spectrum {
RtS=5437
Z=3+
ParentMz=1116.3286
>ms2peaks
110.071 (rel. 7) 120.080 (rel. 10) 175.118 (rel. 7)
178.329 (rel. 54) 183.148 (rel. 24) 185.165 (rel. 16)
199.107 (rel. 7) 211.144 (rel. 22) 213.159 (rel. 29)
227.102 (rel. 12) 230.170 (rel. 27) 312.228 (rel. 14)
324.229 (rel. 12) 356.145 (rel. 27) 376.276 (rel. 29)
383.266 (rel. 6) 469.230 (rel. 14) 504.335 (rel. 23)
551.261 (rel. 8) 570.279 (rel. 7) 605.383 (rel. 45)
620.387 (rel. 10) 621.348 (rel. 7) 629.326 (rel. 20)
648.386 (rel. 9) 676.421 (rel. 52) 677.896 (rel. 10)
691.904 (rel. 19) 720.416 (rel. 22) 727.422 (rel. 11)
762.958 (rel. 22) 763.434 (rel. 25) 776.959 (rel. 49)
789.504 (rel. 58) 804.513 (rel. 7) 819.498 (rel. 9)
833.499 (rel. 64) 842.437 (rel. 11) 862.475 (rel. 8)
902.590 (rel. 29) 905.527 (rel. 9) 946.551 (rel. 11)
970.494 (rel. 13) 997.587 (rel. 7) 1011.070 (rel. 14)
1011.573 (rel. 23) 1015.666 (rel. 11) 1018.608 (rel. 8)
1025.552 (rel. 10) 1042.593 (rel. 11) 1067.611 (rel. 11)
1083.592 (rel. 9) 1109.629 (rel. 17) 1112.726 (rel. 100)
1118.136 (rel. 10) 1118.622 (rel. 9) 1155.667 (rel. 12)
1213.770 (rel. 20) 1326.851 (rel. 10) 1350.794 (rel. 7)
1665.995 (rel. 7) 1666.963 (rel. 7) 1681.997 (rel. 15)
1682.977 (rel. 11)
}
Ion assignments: y1 +K(+229.16) = 376.276 | y2 +Q = 504.335 | y3 +T = 605.383 | y4 +A = 676.421 | y5 +L = 789.504 | y6 +I = 902.590 | y7 +L = 1015.666 | y8 +P = 1112.726 | y9 +T = 1213.770 | y10 +L = 1326.851 | y13 +PEE = 1681.997 | b2 +VL = 213.159 | b3 +V = 312.228 | b4 +A = 383.266 | b6 +QH = 648.386 | b8 +DV = 862.475 | b9 +Y = 1025.552 | b10++ +K(+229.16) = 691.904 | b11++ +G = 720.416 | b12++ +L = 776.959 | b13 +L = 1665.995 | b13++ = 833.499 | b15++ +PE = 946.551 | b16++ +E = 1011.070 | b17++ +L = 1067.611 | b18++ +T = 1118.136 | b18-NH3++ = 1109.629 | a2 = 185.165 | a6 = 620.387 | int LP-CO = 183.148 | int TP = 199.107 | int LP = 211.144 | int PE = 227.102 | int LLP = 324.229 | int PEE = 356.145 | int LPEE = 469.230 | int PEELT = 570.279 | imm H = 110.071 | intact tag = 230.170 | b16++ 13C = 1011.573
Best candidate: VLVAQHDVYK(+229.16)GLLPEELTPLILATQK(+229.16)
Posterior probability: 99%
Modified residues: a TMT 6/10/11-plex tag on K10 and a TMT 6/10/11-plex tag on K26
Calculated mass: 3345.9681 Da
Bonds covered: 21 of 25
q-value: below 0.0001
Species: Homo sapiens
Observed mass: 3345.964 Da
Stretches of unproven order: V1-L2, Q5-H6, D7-V8, P14-E15

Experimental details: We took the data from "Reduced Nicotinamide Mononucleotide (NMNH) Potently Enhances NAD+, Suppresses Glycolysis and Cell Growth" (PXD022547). The biological source of the sample is Homo sapiens. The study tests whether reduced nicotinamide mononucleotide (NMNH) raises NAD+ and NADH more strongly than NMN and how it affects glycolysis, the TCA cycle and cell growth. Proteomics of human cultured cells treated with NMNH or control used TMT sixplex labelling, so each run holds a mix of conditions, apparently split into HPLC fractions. Digestion: trypsin. MS instrument: Orbitrap Fusion Lumos | fragmentation: HCD.